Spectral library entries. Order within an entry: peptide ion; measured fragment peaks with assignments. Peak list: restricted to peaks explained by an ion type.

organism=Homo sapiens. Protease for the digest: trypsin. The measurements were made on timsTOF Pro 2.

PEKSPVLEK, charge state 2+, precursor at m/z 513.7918
355.193 91 b3
389.236 61 y3
412.253 95 internal KSPV
442.224 197 b4
585.358 392 y5
610.353 74 a6
638.348 139 b6
654.376 145 y6-H2O
672.393 470 y6
782.462 100 y7-H2O
800.485 999 y7
929.525 509 y8
Est. probability: 0.99

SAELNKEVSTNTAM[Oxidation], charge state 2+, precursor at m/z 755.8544
452.180 122 y4
515.245 66 b5
622.247 111 y6-H2O
628.800 183 b12-H2O²⁺
640.258 331 y6
643.341 110 b6
747.338 531 precursor-NH3²⁺
772.394 649 b7
868.373 71 y8
871.448 999 b8
958.487 327 b9
1059.532 102 b10
1093.490 176 y10-NH3
1110.524 121 y10
1173.581 119 b11
1174.584 132 b11+i
1223.582 114 y11
1274.620 475 b12
1328.643 256 b13-NH3
1345.643 394 b13
Est. probability: 0.99